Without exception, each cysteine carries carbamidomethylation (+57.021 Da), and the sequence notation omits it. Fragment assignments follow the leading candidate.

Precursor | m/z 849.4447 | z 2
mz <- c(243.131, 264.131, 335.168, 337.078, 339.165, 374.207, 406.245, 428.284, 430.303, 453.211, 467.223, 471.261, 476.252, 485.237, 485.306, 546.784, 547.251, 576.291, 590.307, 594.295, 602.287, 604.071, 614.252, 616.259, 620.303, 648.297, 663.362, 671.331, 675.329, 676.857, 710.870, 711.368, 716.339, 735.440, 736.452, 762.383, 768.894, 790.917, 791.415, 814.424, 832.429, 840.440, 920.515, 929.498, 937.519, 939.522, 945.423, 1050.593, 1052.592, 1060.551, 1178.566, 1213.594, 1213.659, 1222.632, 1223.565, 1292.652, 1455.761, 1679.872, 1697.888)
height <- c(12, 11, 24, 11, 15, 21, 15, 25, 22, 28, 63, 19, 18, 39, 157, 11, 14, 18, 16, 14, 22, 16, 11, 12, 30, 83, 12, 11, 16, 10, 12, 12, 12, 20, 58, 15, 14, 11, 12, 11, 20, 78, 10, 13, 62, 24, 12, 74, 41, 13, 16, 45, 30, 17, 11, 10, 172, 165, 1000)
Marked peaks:
- p, 1697.888
- y13, 1455.761
- y5, 485.306
- b5, 648.297
- p-18^2+, 840.440
- y10, 1050.593
- b4-18, 467.223
- y9, 937.519
- b10, 1213.594
- b4, 485.237
- y11, 1213.659
- a5, 620.303
- int. ISDH, 453.211
- y4, 428.284
- y7, 735.440
- b12-18^2+, 675.329
- b3-18, 339.165
- b8-18, 945.423
- b2, 243.131
Top hit: EINQYISDHIGPIAK, probability 0.99
Modified residues: none; Explained intensity: 71%; Backbone bonds with an ion: 7 of 14; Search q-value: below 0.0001; Species: Flavobacterium johnsoniae; Precursor neutral mass: 1696.875 Da

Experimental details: Sample from Flavobacterium johnsoniae. Experimental condition: medium: CYE medium. The protease used was trypsin. Spectrometer: timsTOF Pro.